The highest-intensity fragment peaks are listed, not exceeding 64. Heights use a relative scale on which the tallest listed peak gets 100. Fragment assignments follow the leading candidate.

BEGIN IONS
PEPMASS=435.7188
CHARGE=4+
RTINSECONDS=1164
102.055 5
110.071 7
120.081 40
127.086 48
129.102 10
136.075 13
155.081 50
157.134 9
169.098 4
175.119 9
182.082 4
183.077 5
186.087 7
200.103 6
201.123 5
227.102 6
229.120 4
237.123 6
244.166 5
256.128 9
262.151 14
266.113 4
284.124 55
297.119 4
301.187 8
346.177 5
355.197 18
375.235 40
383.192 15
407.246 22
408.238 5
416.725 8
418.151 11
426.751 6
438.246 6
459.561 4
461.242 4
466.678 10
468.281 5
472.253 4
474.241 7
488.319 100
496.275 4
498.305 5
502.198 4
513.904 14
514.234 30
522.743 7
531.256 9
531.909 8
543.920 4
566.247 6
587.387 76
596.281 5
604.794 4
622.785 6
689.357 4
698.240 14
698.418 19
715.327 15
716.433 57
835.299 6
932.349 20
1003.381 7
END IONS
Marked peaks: 110.07 [imm H], 120.08 [imm F], 129.10 [y1-H2O], 136.08 [imm Y], 201.12 [b2], 244.17 [y2], 301.19 [y3], 346.18 [b3-H2O], 416.73 [y8(2+)], 438.25 [y4], 459.56 [y13(3+)], 461.24 [b4], 474.24 [y9(2+)], 522.74 [y10-NH3(2+)], 531.26 [y10(2+)], 596.28 [y11-NH3(2+)], 604.79 [y11(2+)]
Putative peptide: VTYPAFNDGSHIHGPK
Assignment confidence: probable, 90%
Modified residues: none
Elemental formula: C79H114N22O23
Calculated monoisotopic mass: 1738.8427 Da
Error: +1.9 ppm
Intensity explained: 16%
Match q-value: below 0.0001
Precursor neutral mass: 1738.846 Da
Order taken from the database: V1-T2, G9-I12, P15-K16
Probably mixed in: GPEVILSR [z=2] - 155.08 [b2], 175.12 [y1], 262.15 [y2], 284.12 [b3], 375.24 [y3], 383.19 [b4], 488.32 [y4], 496.28 [b5], 587.39 [y5], 716.43 [y6]

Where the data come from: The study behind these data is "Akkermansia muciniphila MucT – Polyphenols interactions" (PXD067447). Derived from Akkermansia muciniphila ATCC BAA-835. Sample conditions: strain: MucT (ATCC BAA-835); material: cells; medium: basal medium; treatment: vehicle control; time: 21 h. Protease: trypsin. Fragmentation: HCD; instrument: Orbitrap Exploris 480.